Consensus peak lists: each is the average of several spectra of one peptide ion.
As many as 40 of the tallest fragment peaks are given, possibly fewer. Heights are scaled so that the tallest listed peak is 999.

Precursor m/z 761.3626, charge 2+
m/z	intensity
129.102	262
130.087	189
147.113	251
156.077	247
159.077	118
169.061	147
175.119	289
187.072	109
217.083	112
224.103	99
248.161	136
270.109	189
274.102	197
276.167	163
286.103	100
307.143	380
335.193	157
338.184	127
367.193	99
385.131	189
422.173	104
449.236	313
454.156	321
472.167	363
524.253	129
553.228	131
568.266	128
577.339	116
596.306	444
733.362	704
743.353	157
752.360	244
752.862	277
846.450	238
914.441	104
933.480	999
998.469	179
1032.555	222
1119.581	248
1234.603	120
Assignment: EGTDSVSIHFNSTK
Assignment confidence: very high
Elemental formula: C64H100N18O25
Calculated monoisotopic mass: 1520.7107 Da
Bonds covered: 12 of 13
From protein: Phosphotransferase RcsD (rcsD, P39838)
Position in protein: 265-278
Annotated peaks: y1-H2O+ (129.102), y1-NH3+ (130.087), y1+ (147.113), a2+ (159.077), b2-H2O+ (169.061), b2+ (187.072), int(TD) (217.083), y2+ (248.161), b3-H2O+ (270.109), int(GTD) (274.102), y3+ (335.193), int(SIH) (338.184), y4+ (449.236), b5-H2O+ (472.167), y5+ (596.306), y6+ (733.362), precursor-H2O++ (752.360), precursor-H2O++ iso1 (752.862), y7+ (846.450), y8+ (933.480), y9+ (1032.555), y10+ (1119.581), y11+ (1234.603)

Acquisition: The sample derives from Escherichia coli. Fragmentation | HCD.